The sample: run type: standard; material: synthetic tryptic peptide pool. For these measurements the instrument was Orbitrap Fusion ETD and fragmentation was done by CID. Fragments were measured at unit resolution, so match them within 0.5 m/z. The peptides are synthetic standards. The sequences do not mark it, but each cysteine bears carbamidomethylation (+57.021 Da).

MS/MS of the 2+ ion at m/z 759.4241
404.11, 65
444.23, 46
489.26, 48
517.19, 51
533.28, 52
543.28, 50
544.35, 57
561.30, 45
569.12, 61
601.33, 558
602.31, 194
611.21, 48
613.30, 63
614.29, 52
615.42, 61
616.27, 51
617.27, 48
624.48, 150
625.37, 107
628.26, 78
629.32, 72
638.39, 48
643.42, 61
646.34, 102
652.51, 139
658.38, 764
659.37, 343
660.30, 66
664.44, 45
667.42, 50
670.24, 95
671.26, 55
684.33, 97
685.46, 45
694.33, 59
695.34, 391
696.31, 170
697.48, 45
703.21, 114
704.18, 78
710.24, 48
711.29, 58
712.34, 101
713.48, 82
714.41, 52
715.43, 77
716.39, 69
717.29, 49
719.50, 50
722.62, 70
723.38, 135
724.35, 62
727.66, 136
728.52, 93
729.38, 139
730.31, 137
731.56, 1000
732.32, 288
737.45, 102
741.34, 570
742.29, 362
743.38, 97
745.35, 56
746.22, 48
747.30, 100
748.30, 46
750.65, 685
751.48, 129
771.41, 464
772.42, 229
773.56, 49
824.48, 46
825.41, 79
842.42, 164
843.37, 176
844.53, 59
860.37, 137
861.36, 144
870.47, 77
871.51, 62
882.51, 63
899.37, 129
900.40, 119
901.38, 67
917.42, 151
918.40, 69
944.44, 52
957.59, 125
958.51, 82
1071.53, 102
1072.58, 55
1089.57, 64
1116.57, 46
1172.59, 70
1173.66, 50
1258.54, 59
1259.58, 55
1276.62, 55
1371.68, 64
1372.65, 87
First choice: LTMTNSVLGPPFLK, very high
Elemental formula: C70H116N16O19S
Mass error: +0.9 ppm
Intensity explained: 42%
Bonds covered: 10 of 13
Measured neutral mass: 1516.834 Da
Peptide ends: one end was not made by the enzyme
Residues whose order the peaks leave open: L1-T2, P10-F12
Marked peaks: 658.38 y(6), 750.65 p-H2O 2+, 601.33 y(5), 771.41 y(7), 659.37 y(6) iso1, 772.42 y(7) iso1, 602.31 y(5) iso1, 843.37 b(8)-NH3, 842.42 b(8)-H2O, 917.42 b(9), 729.38 b(7)-H2O, 652.51 y(12) 2+, 860.37 b(8), 899.37 b(9)-H2O, 957.59 y(9), 1071.53 y(10), 747.30 b(7), 958.51 y(9) iso1, 870.47 y(8), 1172.59 y(11), 918.40 b(9) iso1, 1371.68 b(13), 844.53 b(8)-NH3 iso1, 1258.54 b(12), 1072.58 y(10) iso1, 1259.58 b(12) iso1, 533.28 a(5), 543.28 b(5)-H2O, 1173.66 y(11) iso1, 748.30 b(7) iso1, 561.30 b(5)